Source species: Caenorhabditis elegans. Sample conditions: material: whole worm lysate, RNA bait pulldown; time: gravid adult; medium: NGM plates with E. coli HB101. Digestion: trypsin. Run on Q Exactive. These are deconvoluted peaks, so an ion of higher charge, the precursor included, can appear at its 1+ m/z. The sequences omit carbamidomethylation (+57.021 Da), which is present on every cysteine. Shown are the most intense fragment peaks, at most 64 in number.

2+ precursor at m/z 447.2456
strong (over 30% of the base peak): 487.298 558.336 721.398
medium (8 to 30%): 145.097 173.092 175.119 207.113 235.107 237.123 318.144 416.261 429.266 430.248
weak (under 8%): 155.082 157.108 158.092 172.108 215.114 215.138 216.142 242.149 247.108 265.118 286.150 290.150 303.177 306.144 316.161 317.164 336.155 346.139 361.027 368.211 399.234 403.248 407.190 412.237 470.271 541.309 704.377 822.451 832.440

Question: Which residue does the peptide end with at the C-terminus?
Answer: Arginine, written R.

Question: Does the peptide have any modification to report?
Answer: No modifications to list.

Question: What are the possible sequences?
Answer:
  ATYAALQR [near certain]

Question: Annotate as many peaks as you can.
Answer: a2 at 145.097, b2-H2O at 155.082, y1-H2O at 157.108, y1-NH3 at 158.092, b2 at 173.092, y1 at 175.119, internal YA-CO at 207.113, internal YA at 235.107, internal TY-CO at 237.123, internal LQ at 242.149, internal TY-H2O at 247.108, internal TY at 265.118, y2-NH3 at 286.150, y2 at 303.177, internal YAA at 306.144, b3-H2O at 318.144, b3 at 336.155, y3-NH3 at 399.234, b4 at 407.190, y3 at 416.261, y4-NH3 at 470.271, y4 at 487.298, y5-NH3 at 541.309, y5 at 558.336, y6-NH3 at 704.377, y6 at 721.398, y7 at 822.451